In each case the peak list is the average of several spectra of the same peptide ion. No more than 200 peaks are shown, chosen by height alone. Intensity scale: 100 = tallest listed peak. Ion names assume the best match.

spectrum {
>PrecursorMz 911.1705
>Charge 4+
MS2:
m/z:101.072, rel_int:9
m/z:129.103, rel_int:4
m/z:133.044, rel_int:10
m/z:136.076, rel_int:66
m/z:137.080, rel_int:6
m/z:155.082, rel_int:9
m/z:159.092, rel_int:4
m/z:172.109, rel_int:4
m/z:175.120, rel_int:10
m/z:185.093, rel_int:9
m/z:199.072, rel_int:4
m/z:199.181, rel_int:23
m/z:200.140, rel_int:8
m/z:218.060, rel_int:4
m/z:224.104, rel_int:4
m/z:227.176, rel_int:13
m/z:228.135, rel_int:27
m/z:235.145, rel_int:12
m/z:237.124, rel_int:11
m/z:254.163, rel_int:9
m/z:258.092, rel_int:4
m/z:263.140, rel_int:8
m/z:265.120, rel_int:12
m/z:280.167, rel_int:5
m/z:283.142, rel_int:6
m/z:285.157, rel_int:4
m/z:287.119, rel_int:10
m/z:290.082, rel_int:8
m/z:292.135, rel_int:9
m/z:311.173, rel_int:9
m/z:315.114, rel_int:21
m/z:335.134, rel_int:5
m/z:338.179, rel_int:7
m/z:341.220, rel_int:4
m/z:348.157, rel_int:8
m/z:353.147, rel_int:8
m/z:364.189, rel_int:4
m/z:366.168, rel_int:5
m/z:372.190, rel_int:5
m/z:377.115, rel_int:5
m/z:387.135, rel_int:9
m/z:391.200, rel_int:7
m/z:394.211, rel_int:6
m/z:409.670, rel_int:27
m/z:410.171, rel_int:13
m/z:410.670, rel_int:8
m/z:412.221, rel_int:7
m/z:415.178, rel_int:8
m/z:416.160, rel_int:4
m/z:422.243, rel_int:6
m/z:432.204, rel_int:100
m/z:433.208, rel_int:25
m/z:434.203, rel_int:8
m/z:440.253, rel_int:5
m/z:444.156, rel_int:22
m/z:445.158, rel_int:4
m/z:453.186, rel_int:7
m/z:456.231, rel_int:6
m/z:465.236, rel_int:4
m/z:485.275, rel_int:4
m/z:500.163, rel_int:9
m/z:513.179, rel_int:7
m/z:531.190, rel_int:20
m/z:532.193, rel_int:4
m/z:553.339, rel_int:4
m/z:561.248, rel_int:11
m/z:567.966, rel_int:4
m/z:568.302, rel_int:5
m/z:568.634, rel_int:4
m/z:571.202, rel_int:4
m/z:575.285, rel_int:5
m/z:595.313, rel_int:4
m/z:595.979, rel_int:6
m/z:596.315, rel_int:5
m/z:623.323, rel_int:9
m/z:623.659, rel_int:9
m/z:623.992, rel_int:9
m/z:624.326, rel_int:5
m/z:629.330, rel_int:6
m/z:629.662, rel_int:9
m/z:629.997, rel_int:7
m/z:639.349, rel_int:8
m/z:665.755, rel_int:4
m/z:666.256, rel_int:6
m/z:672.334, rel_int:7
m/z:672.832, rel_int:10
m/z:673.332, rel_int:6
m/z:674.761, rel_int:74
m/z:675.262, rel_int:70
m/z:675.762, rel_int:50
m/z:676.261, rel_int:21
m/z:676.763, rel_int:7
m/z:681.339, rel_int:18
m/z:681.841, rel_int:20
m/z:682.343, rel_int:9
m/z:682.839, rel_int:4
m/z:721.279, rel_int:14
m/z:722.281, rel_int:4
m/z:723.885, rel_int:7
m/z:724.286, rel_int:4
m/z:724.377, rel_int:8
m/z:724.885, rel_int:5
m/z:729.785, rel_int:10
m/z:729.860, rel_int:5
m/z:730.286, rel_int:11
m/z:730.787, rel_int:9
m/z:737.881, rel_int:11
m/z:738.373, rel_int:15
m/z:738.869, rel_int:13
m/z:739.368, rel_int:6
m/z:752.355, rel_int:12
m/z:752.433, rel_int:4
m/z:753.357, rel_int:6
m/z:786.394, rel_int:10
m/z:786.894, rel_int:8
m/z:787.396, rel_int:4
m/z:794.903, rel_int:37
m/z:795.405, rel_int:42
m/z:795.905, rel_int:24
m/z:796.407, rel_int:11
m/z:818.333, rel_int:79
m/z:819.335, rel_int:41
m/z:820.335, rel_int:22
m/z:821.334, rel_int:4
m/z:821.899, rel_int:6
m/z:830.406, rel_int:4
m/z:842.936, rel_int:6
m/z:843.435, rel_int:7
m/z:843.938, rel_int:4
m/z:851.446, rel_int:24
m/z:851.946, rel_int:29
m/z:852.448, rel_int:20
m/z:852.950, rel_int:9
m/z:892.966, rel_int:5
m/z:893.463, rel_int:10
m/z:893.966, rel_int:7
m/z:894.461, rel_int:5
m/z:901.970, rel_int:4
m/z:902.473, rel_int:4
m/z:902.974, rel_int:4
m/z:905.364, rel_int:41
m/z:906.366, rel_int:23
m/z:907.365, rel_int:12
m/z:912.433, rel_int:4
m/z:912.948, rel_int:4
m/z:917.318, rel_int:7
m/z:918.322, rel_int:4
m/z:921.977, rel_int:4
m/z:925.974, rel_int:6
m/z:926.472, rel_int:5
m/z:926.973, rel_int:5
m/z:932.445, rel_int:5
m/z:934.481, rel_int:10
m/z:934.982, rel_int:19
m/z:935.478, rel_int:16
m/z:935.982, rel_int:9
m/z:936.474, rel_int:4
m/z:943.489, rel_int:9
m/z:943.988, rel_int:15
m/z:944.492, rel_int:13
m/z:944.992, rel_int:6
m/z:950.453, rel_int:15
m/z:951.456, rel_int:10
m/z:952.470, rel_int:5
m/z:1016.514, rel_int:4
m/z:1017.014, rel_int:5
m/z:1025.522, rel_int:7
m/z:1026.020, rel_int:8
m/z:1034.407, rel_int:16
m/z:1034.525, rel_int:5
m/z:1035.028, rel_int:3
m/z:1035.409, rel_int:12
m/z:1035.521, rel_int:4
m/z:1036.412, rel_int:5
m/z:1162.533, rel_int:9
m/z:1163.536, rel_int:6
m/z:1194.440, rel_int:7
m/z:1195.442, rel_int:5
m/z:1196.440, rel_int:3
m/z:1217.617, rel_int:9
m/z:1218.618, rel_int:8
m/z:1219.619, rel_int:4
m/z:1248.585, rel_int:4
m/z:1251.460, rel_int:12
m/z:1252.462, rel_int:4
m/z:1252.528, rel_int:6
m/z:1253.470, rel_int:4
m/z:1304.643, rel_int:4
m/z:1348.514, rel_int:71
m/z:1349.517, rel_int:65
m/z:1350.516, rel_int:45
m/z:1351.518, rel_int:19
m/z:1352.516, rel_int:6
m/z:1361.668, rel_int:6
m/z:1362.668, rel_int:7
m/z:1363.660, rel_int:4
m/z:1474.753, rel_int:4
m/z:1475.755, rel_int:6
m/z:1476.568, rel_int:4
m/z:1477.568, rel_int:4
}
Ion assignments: 432.204: y(3), 818.333: y(6), 674.761: y(11)^2, 1348.514: y(11), 675.262: y(11)^2 13C, 136.076: immonium Y, 1349.517: y(11) 13C, 675.762: y(11)^2 13C2, 1350.516: y(11) 13C2, 795.405: b(15)^2 13C, 905.364: y(7), 819.335: y(6) 13C, 794.903: b(15)^2, 851.946: b(16)^2 13C, 228.135: internal LN, 409.670: y(6)^2, 433.208: y(3) 13C, 795.905: b(15)^2 13C2, 851.446: b(16)^2, 199.181: a(2), 906.366: y(7) 13C, 820.335: y(6) 13C2, 444.156: internal PGC(+57.02)E, 315.114: internal PGC(+57.02), 676.261: y(11)^2 13C3, 531.190: internal PGC(+57.02)ES, 681.841: b(13)^2 13C, 852.448: b(16)^2 13C2, 1351.518: y(11) 13C3, 681.339: b(13)^2, 1034.407: y(8), 943.988: b(18)-NH3^2, 950.453: b(8), 738.373: b(14)^2 13C, 721.279: y(5), 738.869: b(14)^2 13C2, 944.492: b(18)-NH3^2 13C, 227.176: b(2), 410.171: y(6)^2 13C, 752.355: b(6), 1251.460: y(10), 907.365: y(7) 13C2, 235.145: internal YV-CO, 1035.409: y(8) 13C, 265.120: internal TY, 561.248: y(4), 730.286: y(12)-H2O^2 13C, 737.881: b(14)^2, 237.124: internal TY-CO, 796.407: b(15)^2 13C3, 893.463: b(17)-NH3^2, 729.785: y(12)-H2O^2, 672.832: b(13)-NH3^2, 951.456: b(8) 13C, 133.044: immonium C(cam), 786.394: b(15)-NH3^2, 943.489: b(18)-H2O^2, 1217.617: b(11), 852.950: b(16)^2 13C3, 101.072: immonium Q, 387.135: internal PC(+57.02)E, 254.163: internal PR, 730.787: y(12)-H2O^2 13C2, 185.093: internal SP, 155.082: internal PG, 682.343: b(13)^2 13C2, 348.157: internal TTY-H2O, 434.203: y(3) 13C2, 200.140: internal LN-CO, 1218.618: b(11) 13C, 410.670: y(6)^2 13C2, 263.140: internal YV, 786.894: b(15)-NH3^2 13C, 290.082: internal C(+57.02)E, 415.178: y(3)-NH3, 672.334: b(13)-H2O^2, 391.200: internal YVQ, 1362.668: b(13) 13C, 1194.440: y(9), 412.221: internal PGLSG, 893.966: b(17)-NH3^2 13C, 843.435: b(16)-NH3^2 13C, 453.186: y(7)^2, 673.332: b(13)-NH3^2 13C, 739.368: b(14)^2 13C3, 1361.668: b(13), 753.357: b(6) 13C, 1475.755: b(14) 13C, 666.256: y(11)-H2O^2 13C, 283.142: internal QPG, 944.992: b(18)-NH3^2 13C2, 137.080: immonium Y 13C, 842.936: b(16)-NH3^2, 366.168: internal TTY, 952.470: b(8) 13C2, 372.190: internal SGIN, 894.461: b(17)-NH3^2 13C2, 1036.412: y(8) 13C2, 1195.442: y(9) 13C, 377.115: internal C(+57.02)ES, 892.966: b(17)-H2O^2, 932.445: b(8)-H2O, 465.236: internal TTYV, 1253.470: y(10) 13C2, 821.334: y(6) 13C3, 787.396: b(15)-NH3^2 13C2, 1304.643: b(12), 843.938: b(16)-NH3^2 13C2, 341.220: b(3), 1474.753: b(14), 1477.568: y(12) 13C, 218.060: internal GC(+57.02), 1363.660: b(13) 13C2, 902.473: b(17)^2 13C, 532.193: internal PGC(+57.02)ES 13C, 285.157: internal GIN, 445.158: internal PGC(+57.02)E 13C, 902.974: b(17)^2 13C2, 901.970: b(17)^2, 665.755: y(11)-H2O^2, 258.092: internal PC(+57.02), 1476.568: y(12), 1219.619: b(11) 13C2, 722.281: y(5) 13C, 682.839: b(13)^2 13C3, 364.189: internal TYV, 1252.462: y(10) 13C, 1196.440: y(9) 13C2
Candidate: LLNNC(+57.02)HPTPGLSGINLTTYVQPGC(+57.02)ESPC(+57.02)EPRC(+57.02) - confident, 99%
Chemical formula: C152H241N45O51S4
Theoretical neutral mass: 3640.6531 Da
Explained intensity: 81%
Backbone bonds with an ion: 21 of 31
Organism: Homo sapiens

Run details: The specimen is from Homo sapiens. Fragmentation technique: HCD.